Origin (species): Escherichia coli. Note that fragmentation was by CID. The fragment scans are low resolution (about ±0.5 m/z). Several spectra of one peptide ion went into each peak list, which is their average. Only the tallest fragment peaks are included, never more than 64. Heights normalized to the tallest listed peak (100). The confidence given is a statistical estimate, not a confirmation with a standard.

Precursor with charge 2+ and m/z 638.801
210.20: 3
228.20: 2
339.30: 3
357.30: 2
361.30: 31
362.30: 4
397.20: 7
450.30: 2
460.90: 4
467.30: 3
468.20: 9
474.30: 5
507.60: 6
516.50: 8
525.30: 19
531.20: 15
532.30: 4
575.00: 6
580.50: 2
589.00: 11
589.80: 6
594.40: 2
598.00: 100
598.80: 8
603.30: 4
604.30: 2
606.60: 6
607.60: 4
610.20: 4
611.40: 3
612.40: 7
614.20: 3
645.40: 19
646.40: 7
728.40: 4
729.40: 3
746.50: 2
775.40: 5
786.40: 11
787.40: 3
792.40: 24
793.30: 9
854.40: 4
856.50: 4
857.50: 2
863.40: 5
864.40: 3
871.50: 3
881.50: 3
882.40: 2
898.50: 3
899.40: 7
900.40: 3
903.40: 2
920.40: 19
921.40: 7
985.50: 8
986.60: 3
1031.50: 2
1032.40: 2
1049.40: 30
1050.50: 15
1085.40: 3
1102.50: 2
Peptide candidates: {"QVEGAM(ox)NGIGER": "99%"}
Mods: oxidation on M6
Formula: C50H85N17O20S
Calculated mass: 1275.5877 Da
Protein's organism: Escherichia coli
Residues whose order the peaks leave open: Q1-V2, G10-E11
Fragment assignments: y3 = 361.30, y4 = 474.30, y5 = 531.20, y6 = 645.40, y7 = 792.40, y8 = 863.40, y9 = 920.40, y10 = 1049.40, y10^2 = 525.30, b2 = 228.20, b3 = 357.30, b7 = 746.50, b11 = 1102.50, y9-NH3 = 903.40, y10-H2O = 1031.50, y10-H2O^2 = 516.50, b2-H2O = 210.20, b3-H2O = 339.30, b4-NH3 = 397.20, b5-H2O = 467.30, b5-NH3 = 468.20, b6-H2O = 614.20, b7-H2O = 728.40, b8-NH3 = 786.40, b9-H2O = 898.50, b9-NH3 = 899.40, b11-NH3 = 1085.40, y3+i = 362.30, y5+i = 532.30, y6+i = 646.40, b8-NH3+i = 787.40, y7+i = 793.30, y8+i = 864.40, b9-NH3+i = 900.40, y9+i = 921.40, y10+i = 1050.50